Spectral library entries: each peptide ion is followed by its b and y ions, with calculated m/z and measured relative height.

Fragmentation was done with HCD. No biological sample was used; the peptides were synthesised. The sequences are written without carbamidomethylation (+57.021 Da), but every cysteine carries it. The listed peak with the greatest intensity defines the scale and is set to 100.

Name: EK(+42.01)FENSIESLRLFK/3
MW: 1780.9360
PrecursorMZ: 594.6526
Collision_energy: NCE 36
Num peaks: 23
147.1128 12 y1
294.1812 10 y2
300.1554 13 b2
382.2449 4 y6^2
407.2653 5 y3
446.7662 6 y7^2
447.2238 4 b3
503.3082 4 y8^2
546.8242 9 y9^2
563.3664 9 y4
576.2664 1 b4
603.8457 13 y10^2
668.3670 11 y11^2
676.4504 10 y5
690.3093 1 b5
741.9012 18 y12^2
763.4825 46 y6
777.3414 4 b6
892.5251 100 y7
1005.6091 22 y8
1092.6411 23 y9
1206.6841 19 y10
1335.7267 5 y11

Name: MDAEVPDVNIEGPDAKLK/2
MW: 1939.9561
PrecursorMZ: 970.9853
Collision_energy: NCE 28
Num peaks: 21
147.1128 1 y1
247.0747 7 b2
260.1969 2 y2
318.1118 13 b3
388.2918 2 y3
447.1544 53 b4
459.3289 6 y4
546.2228 27 b5
592.3377 1 y11^2
671.4086 3 y6
698.3776 39 y13^2
728.4301 14 y7
747.9117 13 y14^2
758.3026 2 b7
812.4330 2 y15^2
847.9516 8 y16^2
1084.5997 12 y10
1183.6681 8 y11
1298.6951 3 y12
1395.7478 100 y13
1494.8163 5 y14

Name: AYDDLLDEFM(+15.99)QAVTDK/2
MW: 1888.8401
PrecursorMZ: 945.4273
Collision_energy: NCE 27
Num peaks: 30
147.1128 11 y1
235.1077 22 b2
262.1397 18 y2
350.1347 15 b3
363.1874 78 y3
462.2558 30 y4
465.1616 42 b4
533.2930 15 y5
578.2457 42 b5
656.8081 2 y11^2
661.3515 13 y6
691.3297 18 b6
713.3502 2 y12^2
806.3567 8 b7
808.3869 20 y7
909.9088 1 y15^2
935.3993 8 b8
955.4553 30 y8
1082.4677 4 b9
1084.4979 30 y9
1199.5249 100 y10
1229.5031 2 b10
1312.6089 59 y11
1357.5616 3 b11
1425.6930 8 y12
1428.5988 5 b12
1527.6672 4 b13
1540.7200 6 y13
1628.7148 1 b14
1655.7469 7 y14

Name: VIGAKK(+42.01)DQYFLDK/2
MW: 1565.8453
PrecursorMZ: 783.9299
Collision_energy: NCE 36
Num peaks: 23
147.1128 58 y1
213.1598 42 b2
262.1397 100 y2
270.1812 59 b3
341.2183 13 b4
375.2238 51 y3
522.2922 41 y4
523.2875 4 b9^2
613.8244 33 y9^2
639.4188 13 b6
649.3430 3 y10^2
677.8537 31 y11^2
685.3555 23 y5
734.3958 27 y12^2
754.4457 14 b7
813.4141 26 y6
882.5043 19 b8
928.4411 44 y7
1045.5676 11 b9
1098.5466 48 y8
1192.6361 5 b10
1226.6416 30 y9
1354.7002 49 y11

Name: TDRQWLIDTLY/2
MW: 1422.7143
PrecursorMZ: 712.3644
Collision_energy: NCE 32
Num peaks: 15
182.0812 30 y1
217.0819 28 b2
295.1652 28 y2
344.1641 7 b5^2
400.7061 20 b6^2
457.2481 9 b7^2
501.2416 13 b4
514.7616 10 b8^2
565.2855 13 b9^2
687.3209 26 b5
800.4050 100 b6
913.4890 78 b7
1028.5160 65 b8
1129.5636 43 b9
1242.6477 11 b10

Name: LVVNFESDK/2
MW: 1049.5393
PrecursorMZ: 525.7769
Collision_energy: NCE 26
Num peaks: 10
213.1598 36 b2
312.2282 3 b3
349.1718 3 y3
419.7007 6 y7^2
469.2349 1 y8^2
478.2144 3 y4
625.2828 8 y5
739.3257 25 y6
838.3941 100 y7
937.4625 10 y8

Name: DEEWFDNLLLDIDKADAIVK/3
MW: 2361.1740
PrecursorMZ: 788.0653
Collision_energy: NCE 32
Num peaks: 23
147.1128 28 y1
245.0768 100 b2
246.1812 20 y2
359.2653 3 y3
374.1194 76 b3
430.3024 10 y4
544.3033 4 y10^2
545.3293 4 y5
560.1987 11 b4
600.8453 4 y11^2
657.3874 14 y12^2
713.9294 5 y13^2
744.4614 5 y7
770.9509 14 y14^2
828.4644 68 y15^2
859.4883 11 y8
901.9985 90 y16^2
972.5724 13 y9
995.0382 15 y17^2
1059.5596 10 y18^2
1087.5994 25 y10
1200.6835 28 y11
1313.7675 11 y12